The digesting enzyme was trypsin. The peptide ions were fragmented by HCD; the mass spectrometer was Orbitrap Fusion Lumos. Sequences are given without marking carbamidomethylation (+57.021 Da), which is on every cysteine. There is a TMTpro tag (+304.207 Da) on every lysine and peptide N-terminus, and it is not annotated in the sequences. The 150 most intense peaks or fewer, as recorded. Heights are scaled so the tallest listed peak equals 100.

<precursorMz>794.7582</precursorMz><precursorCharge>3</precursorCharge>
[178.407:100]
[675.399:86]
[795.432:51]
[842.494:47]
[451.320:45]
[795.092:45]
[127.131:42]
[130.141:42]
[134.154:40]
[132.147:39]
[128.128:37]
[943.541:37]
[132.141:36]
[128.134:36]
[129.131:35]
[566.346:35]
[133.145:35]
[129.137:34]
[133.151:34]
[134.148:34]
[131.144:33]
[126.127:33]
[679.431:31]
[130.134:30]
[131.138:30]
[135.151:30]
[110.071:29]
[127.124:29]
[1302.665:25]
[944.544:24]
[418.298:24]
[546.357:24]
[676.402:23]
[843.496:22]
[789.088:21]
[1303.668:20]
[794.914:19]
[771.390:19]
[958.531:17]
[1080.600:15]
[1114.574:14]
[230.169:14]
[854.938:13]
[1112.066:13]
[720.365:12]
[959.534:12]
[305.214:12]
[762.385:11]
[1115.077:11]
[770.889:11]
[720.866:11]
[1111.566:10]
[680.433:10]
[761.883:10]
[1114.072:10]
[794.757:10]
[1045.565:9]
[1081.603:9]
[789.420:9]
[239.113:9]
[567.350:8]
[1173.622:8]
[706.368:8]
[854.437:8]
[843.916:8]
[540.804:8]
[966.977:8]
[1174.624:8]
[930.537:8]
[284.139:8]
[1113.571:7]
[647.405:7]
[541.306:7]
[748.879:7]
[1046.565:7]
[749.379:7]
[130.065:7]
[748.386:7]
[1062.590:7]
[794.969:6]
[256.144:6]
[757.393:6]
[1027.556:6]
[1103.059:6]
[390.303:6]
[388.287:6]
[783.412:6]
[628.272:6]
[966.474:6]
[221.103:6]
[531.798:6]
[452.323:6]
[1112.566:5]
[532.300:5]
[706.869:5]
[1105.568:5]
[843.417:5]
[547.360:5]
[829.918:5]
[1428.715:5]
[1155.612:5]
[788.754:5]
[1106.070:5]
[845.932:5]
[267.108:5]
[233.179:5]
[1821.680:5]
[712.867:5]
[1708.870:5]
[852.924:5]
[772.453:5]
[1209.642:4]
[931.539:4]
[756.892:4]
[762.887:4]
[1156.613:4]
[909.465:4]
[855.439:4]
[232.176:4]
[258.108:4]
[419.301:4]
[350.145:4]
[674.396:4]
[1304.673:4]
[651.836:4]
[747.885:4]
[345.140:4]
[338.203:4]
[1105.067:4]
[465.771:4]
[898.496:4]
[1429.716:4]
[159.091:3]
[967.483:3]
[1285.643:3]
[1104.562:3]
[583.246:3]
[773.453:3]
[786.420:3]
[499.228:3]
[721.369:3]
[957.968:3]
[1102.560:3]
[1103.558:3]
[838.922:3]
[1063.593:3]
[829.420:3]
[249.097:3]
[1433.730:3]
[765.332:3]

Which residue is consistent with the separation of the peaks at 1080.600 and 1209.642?
The gap equals 129.042 and corresponds to glutamate (E), which has a residue mass of 129.043.

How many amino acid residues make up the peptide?
It contains 14 residues.

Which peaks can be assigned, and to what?
451.32 y1 +K; 566.35 y2 +D; 679.43 y3 +L; 842.49 y4 +Y; 943.54 y5 +T; 1080.60 y6 +H; 540.80 y6++; 1209.64 y7 +E; 712.87 y9++ +SQ; 854.44 y11++ +PW; 418.30 b1 +L; 546.36 b2 +Q; 675.40 b3 +E; 772.45 b4 +P; 958.53 b5 +W; 1045.57 b6 +S; 1173.62 b7 +Q; 1302.67 b8 +E; 720.37 b9++ +H; 770.89 b10++ +T; 966.47 b13++ +YLD; 1062.59 y6-H2O; 531.80 y6-H2O++; 1027.56 b6-H2O; 1155.61 b7-H2O; 1285.64 b8-NH3; 761.88 b10-H2O++; 843.42 b11-H2O++; 957.97 b13-NH3++; 390.30 a1; 647.41 a3; 930.54 a5; 788.75 p-H2O+++; 789.09 p-NH3+++; 794.76 p+++; 221.10 int(HT-H2O); 239.11 int(HT); 249.10 int(EH-H2O); 256.14 int(PW-CO); 258.11 int(QE); 267.11 int(EH); 284.14 int(PW); 345.14 int(SQE); 499.23 int(PWSQ); 628.27 int(PWSQE); 765.33 int(PWSQEH); 110.07 imm(H); 159.09 imm(W); 305.21 cleaved tag; 126.13 reporter ion; 127.12 reporter ion; 127.13 reporter ion; 128.13 reporter ion; 128.13 reporter ion; 129.13 reporter ion; 129.14 reporter ion; 130.13 reporter ion; 130.14 reporter ion; 131.14 reporter ion; 131.14 reporter ion; 132.14 reporter ion; 132.15 reporter ion; 133.15 reporter ion; 133.15 reporter ion; 134.15 reporter ion; 134.15 reporter ion; 135.15 reporter ion; 419.30 b1 iso1; 452.32 y1 iso1; 532.30 y6-H2O++ iso1; 541.31 y6++ iso1; 547.36 b2 iso1; 567.35 y2 iso1; 676.40 b3 iso1; 680.43 y3 iso1; 720.87 b9++ iso1; 721.37 b9++ iso2; 762.39 b10-H2O++ iso1; 762.89 b10-H2O++ iso2; 771.39 b10++ iso1; 773.45 b4 iso1; 789.42 p-NH3+++ iso1; 843.50 y4 iso1; 843.92 b11-H2O++ iso1; 854.94 y11++ iso1; 855.44 y11++ iso2; 931.54 a5 iso1; 944.54 y5 iso1; 959.53 b5 iso1; 966.98 b13++ iso1; 967.48 b13++ iso2; 1046.57 b6 iso1; 1063.59 y6-H2O iso1; 1081.60 y6 iso1; 1156.61 b7-H2O iso1; 1174.62 b7 iso1; 1303.67 b8 iso1; 1304.67 b8 iso2

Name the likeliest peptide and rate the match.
{"LQEPWSQEHTYLDK": 0.99}

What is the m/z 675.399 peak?
At m/z 675.399 the ion is b3, which denotes the first 3 residues (LQE), charge 1+.

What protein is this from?
MPN domain-containing protein (MPND, Q8N594), residues 428 to 441.

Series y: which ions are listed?
y1, y2, y3, y4, y5, y6, y7, y9 and y11.

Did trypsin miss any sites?
There are none.